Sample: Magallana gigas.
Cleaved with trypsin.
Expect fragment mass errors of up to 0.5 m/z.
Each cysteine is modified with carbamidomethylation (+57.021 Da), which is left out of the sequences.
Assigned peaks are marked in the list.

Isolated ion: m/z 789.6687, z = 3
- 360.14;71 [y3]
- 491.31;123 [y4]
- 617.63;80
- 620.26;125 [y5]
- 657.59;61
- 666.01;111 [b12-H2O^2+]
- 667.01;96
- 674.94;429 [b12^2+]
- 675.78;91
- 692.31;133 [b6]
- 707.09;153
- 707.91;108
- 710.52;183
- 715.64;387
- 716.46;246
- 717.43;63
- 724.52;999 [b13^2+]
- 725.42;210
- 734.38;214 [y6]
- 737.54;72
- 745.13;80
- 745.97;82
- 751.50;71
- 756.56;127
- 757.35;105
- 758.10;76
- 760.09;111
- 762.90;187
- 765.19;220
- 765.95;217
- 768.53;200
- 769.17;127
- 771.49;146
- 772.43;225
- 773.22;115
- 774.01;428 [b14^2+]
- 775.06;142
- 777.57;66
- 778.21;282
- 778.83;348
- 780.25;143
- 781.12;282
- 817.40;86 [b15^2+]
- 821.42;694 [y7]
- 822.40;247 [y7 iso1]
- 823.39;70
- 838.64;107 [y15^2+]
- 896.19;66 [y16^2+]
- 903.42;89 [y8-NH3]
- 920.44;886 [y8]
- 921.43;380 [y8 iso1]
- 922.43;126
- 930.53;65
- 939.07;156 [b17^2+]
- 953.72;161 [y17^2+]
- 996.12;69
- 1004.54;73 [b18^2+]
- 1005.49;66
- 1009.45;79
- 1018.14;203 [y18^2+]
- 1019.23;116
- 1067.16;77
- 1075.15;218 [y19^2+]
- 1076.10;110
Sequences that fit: {"M(+15.99)ANEDDNKGNENVVSNEMANR": "secure, 99%"}
Modifications: oxidation on M1; Chemical formula: C90H147N31O40S2; Matched intensity: 50%; Backbone bonds with an ion: 12 of 20; Neutral mass: 2365.984 Da